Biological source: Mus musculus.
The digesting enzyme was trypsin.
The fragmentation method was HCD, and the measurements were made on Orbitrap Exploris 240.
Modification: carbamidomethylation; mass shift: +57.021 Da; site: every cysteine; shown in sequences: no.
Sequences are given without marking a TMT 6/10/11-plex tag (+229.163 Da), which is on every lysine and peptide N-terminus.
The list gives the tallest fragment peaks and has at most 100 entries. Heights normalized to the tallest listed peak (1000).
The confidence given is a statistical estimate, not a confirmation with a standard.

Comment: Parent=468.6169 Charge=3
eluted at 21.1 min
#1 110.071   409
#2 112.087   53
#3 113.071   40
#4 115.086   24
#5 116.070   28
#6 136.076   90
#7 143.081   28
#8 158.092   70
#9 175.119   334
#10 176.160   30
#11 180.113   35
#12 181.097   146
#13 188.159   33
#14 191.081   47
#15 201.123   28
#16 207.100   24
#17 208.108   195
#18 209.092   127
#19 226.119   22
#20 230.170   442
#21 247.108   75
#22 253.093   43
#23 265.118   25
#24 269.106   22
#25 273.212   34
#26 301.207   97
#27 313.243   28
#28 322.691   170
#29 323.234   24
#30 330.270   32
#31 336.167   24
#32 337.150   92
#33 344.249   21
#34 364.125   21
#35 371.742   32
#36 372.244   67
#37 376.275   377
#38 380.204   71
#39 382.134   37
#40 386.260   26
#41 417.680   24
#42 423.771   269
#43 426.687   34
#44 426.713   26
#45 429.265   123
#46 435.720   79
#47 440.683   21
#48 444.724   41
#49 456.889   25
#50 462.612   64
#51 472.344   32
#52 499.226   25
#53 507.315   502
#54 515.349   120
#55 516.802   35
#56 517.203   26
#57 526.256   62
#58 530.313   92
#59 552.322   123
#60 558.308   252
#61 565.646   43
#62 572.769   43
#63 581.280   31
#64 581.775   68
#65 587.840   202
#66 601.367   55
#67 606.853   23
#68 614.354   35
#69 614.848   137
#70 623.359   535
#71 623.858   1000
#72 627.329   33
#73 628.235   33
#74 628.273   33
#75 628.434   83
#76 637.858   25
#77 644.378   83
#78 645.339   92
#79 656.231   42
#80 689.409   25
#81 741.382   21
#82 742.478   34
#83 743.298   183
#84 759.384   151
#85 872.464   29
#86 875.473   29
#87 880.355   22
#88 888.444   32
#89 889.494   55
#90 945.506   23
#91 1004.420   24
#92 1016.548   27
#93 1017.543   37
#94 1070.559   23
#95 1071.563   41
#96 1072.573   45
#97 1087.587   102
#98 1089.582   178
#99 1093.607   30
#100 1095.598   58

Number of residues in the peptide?
Residue count: 9.

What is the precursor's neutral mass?
1402.829 Da, which is the difference m/z − 1.00728 multiplied by 3.

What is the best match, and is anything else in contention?
AAGESNLKR
ID confidence: 0.99
Also possible: none in contention

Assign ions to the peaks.
175.119 -> y1; 323.234 -> y3(2+); 423.771 -> y5(2+); 516.802 -> y7(2+); 552.322 -> y8(2+); 301.207 -> b1; 372.244 -> b2; 429.265 -> b3; 558.308 -> b4; 645.339 -> b5; 759.384 -> b6; 872.464 -> b7; 158.092 -> y1-NH3; 515.349 -> y2-NH3; 628.434 -> y3-NH3; 742.478 -> y4-NH3; 371.742 -> y4-NH3(2+); 627.329 -> b5-H2O; 606.853 -> b8-NH3(2+); 273.212 -> a1; 344.249 -> a2; 530.313 -> a4; 462.612 -> parent-H2O(3+); 112.087 -> imm. R-NH3; 230.170 -> tag ion

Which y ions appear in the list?
y1, y3, y5, y7 and y8.